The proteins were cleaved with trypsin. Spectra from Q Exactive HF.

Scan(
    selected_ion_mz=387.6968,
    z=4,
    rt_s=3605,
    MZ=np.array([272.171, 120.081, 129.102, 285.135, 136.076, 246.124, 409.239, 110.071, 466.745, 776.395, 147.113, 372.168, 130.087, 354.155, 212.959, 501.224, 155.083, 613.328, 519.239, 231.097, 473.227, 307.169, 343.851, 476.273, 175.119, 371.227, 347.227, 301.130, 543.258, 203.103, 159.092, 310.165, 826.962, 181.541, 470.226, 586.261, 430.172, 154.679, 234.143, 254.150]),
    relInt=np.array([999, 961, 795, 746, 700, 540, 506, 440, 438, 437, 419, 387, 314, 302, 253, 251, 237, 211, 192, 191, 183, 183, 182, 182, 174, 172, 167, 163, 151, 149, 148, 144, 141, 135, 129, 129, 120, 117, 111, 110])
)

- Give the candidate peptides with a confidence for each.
  FHSFPGVYHELSK, almost certain, 99%

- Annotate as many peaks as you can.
  y1+: 147.113
y2+: 234.143
y3+: 347.227
y4+: 476.273
y5+: 613.328
y5++: 307.169
y6+: 776.395
y8++: 466.745
y9+++: 343.851
b2+: 285.135
b3+: 372.168
b4+: 519.239
y1-H2O+: 129.102
y1-NH3+: 130.087
b3-H2O+: 354.155
b4-H2O+: 501.224
internal PG: 155.083
internal PGV: 254.150
internal YH: 301.130
internal YHE: 430.172
internal YHEL: 543.258
imm(H): 110.071
imm(F): 120.081
imm(Y): 136.076

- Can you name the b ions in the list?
  b2, b3 and b4.

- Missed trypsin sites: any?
  There are none.

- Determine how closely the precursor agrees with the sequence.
  Theory gives m/z 387.6965; the error is then +0.8 ppm.

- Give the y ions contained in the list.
  y1, y2, y3, y4, y5, y6, y8 and y9.